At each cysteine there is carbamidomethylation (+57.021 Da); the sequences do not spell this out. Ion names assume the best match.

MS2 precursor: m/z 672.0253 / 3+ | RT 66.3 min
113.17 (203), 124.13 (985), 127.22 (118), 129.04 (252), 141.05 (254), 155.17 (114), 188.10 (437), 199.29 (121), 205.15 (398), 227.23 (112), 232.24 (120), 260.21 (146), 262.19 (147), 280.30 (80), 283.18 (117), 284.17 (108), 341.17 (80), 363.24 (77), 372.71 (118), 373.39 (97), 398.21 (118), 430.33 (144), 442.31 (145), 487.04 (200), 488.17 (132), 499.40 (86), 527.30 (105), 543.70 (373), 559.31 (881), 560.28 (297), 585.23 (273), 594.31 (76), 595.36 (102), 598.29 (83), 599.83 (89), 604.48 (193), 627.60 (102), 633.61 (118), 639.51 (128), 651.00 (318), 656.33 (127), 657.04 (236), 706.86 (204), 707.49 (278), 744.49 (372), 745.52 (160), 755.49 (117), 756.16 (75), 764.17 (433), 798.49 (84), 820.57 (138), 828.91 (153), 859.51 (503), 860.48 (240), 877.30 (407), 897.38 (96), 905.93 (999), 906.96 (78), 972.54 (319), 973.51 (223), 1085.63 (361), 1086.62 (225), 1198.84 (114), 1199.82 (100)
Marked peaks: 905.93 = y17++, 559.31 = y5, 859.51 = y8, 764.17 = y14++, 877.30 = y16++ or b17++, 205.15 = b2, 543.70 = y10++, 744.49 = y7, 1085.63 = y10, 972.54 = y9, 560.28 = y5 isotope, 585.23 = b6-NH3 or y16+++, 860.48 = y8 isotope, 1086.62 = y10 isotope, 973.51 = y9 isotope, 706.86 = y13++, 487.04 = y9++, 745.52 = y7 isotope, 828.91 = y15++, 262.19 = y2, 430.33 = y8++, 656.33 = y12++, 372.71 = y7++, 1198.84 = y11, 1199.82 = y11 isotope, 599.83 = y11++, 280.30 = y5++, 341.17 = b4-H2O, 363.24 = y3
Best match: GM(ox)GPENTLILIDGKPVTSR
Reliability: almost certain
Close rivals: none
Mods: oxidation on M2; Elemental formula: C86H148N24O29S; Theoretical neutral mass: 2013.0565 Da; Mass error: -1.2 ppm; Share of listed intensity explained: 57%; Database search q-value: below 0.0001

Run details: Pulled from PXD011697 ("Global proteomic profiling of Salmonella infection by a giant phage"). Recorded for this sample: organism: Salmonella enterica serovar Typhimurium; material: cells; medium: M9CA medium with glucose. Enzyme used for proteolysis: trypsin. Instrument | Orbitrap Fusion Lumos. MS2 resolution: low (0.5 m/z tolerance).